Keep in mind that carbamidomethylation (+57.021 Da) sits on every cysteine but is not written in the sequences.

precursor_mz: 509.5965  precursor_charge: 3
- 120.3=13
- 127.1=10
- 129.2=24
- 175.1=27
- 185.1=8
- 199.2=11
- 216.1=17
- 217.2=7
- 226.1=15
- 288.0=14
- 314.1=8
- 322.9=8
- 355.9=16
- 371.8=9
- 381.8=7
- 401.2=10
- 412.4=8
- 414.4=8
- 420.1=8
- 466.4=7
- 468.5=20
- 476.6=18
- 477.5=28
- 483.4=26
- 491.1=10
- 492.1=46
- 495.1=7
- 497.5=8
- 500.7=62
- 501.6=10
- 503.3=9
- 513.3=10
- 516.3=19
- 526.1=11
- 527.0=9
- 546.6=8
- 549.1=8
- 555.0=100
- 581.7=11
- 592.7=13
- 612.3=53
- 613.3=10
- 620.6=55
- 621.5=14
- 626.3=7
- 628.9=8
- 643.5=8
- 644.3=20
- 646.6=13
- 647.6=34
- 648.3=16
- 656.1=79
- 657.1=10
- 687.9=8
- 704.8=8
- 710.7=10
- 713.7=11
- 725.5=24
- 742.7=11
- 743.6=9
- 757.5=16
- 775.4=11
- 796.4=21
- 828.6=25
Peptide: TNQSMHALQDLLR, probability 99%
Modifications: none
Molecular formula: C63H107N21O21S
Calculated monoisotopic mass: 1525.7671 Da
Intensity explained: 41%
Bond coverage: 12 of 12
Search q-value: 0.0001
Precursor neutral mass: 1525.768 Da
Order not fixed by the main ion series: none
Peaks accounted for: b10-H2O++ (555.0), y11++ (656.1), b11++ (620.6), y11-H2O++ (647.6), y1 (175.1), y8++ (483.4), y7 (828.6), y5 (644.3), y4 (516.3), b2 (216.1), y6 (757.5), y10++ (592.7), y12++ (713.7), y3 (401.2), y5++ or y8+++ (322.9), y9++ (549.1), y5-H2O (626.3)

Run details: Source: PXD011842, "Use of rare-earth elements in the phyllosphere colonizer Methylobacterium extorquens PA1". Source organism: Methylorubrum extorquens PA1. Conditions of this sample: strain: PA1; material: bacterial cells; setting: in planta (Arabidopsis thaliana phyllosphere). Protease: trypsin. MS/MS on Orbitrap Fusion, fragmentation by HCD. The fragment scans are low resolution (about ±0.5 m/z).